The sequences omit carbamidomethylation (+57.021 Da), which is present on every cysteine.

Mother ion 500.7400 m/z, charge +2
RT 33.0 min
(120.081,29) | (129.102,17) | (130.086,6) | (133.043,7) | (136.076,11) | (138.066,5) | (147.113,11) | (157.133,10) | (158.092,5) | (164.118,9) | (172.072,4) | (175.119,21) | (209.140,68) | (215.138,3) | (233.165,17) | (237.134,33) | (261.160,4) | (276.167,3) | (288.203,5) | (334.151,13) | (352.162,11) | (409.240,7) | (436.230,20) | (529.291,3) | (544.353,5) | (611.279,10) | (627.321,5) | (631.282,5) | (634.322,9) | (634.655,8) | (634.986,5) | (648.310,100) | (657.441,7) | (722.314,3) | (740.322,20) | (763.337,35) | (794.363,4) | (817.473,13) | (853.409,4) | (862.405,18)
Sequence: FLESGYQ[+0.9840]R (likely)
Assigned peaks:
| m/z | ion |
|---|---|
| 120.081 | immonium F |
| 136.076 | immonium Y |
| 158.092 | y1-17 |
| 175.119 | y1 |
| 233.165 | a2 |
| 261.160 | b2 |
| 611.279 | y5 |
| 722.314 | y6-18 |
| 740.322 | y6 |
| 853.409 | y7 |

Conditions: Sample: Dicentrarchus labrax. Digestion was done with trypsin. MS instrument: Orbitrap Exploris 480.